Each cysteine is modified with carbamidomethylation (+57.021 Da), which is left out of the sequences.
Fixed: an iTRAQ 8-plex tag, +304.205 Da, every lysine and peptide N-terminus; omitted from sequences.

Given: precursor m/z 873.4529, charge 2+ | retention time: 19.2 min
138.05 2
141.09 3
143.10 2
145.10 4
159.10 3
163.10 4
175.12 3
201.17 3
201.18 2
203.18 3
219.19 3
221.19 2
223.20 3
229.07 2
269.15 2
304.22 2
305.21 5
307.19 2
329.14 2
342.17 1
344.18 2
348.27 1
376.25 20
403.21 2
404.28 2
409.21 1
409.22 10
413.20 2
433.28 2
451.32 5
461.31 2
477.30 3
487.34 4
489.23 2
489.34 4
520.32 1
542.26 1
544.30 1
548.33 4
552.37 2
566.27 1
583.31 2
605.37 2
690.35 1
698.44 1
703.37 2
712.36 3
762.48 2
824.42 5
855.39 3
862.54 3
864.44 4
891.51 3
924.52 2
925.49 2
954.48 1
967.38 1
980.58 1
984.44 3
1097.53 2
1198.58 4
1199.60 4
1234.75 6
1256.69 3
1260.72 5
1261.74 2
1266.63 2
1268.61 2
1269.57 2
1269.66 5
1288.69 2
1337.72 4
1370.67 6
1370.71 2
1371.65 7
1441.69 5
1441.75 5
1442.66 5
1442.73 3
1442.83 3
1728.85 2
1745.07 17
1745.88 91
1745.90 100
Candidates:
1. ATATLETETDFSR, probability 90%
Mods: only the fixed ones | Cleavages seen: 8 of 12 | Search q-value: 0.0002 | Precursor neutral mass: 1744.891 Da
Matched peaks: 1745.90 [prec]; 376.25 [b1]; 409.22 [y3]; 1370.67 [y12]; 1198.58 [y10]; 864.44 [prec-H2O++]; 548.33 [b3]; 477.30 [b2]; 891.51 [b6]; 175.12 [y1]; 855.39 [y7]; 984.44 [y8]; 762.48 [b5]; 1097.53 [y9]

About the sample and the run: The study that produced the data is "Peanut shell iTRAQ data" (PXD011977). Organism(s): Arachis hypogaea. Conditions of this sample: run type: fraction series; material: shell; extract: high-pH reversed-phase peptide fraction; itraq channels: mixed treatment conditions. Cleaved with trypsin. Which instrument? TripleTOF 5600.